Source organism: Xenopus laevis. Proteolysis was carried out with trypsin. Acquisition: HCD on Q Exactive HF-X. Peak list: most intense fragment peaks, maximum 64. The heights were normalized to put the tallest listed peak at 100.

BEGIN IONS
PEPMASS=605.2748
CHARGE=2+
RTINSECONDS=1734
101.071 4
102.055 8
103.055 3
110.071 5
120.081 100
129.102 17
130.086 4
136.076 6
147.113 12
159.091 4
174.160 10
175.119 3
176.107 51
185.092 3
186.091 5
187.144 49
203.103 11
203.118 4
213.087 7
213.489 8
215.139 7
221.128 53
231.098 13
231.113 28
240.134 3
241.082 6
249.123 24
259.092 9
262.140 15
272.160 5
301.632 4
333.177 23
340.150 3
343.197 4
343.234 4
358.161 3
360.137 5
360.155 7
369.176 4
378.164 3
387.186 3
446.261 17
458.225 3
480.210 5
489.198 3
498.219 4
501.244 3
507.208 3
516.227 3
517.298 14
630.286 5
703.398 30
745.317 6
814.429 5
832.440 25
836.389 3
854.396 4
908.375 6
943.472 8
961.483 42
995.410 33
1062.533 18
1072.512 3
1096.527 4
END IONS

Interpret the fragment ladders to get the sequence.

The 2+ precursor ion, m/z 605.2748, has neutral mass 1208.535 Da.

y ladder, read from the C-terminal end, beginning with water plus a proton (19.018):
y1 175.119: +156.101 = R
y3 501.244: +326.125 = tentatively Y + Y
y4 630.286: +129.042 = E
y5 745.317: +115.031 = D
y6 908.375: +163.058 = Y
y7 995.410: +87.035 = S
Step from the final y ion to the whole peptide (MH+): 214.13 = a gap that could be L/I + T

These steps get as far as [214.13 Da]SYDE[326.125 Da]R, leaving the gaps open.

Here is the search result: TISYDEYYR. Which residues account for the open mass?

214.13: TI, 214.132 by calculation
326.125: YY, 326.127 by calculation
The whole peptide comes to 1208.535 Da, against 1208.535 measured.

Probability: 0.99
Fragment ions: 175.119 (y1), 501.244 (y3), 630.286 (y4), 745.317 (y5), 908.375 (y6), 995.410 (y7), 215.139 (b2), 489.198 (y7-H2O²⁺), 187.144 (a2), 102.055 (imm(E)), 136.076 (imm(Y))
Further peaks fit a co-eluting peptide: FTEEVSALADK (2+), giving 147.113 (y1), 249.123 (b2), 262.140 (y2), 333.177 (y3), 378.164 (b3), 446.261 (y4), 507.208 (b4), 517.298 (y5), 703.398 (y7), 832.440 (y8), 961.483 (y9), 1062.533 (y10)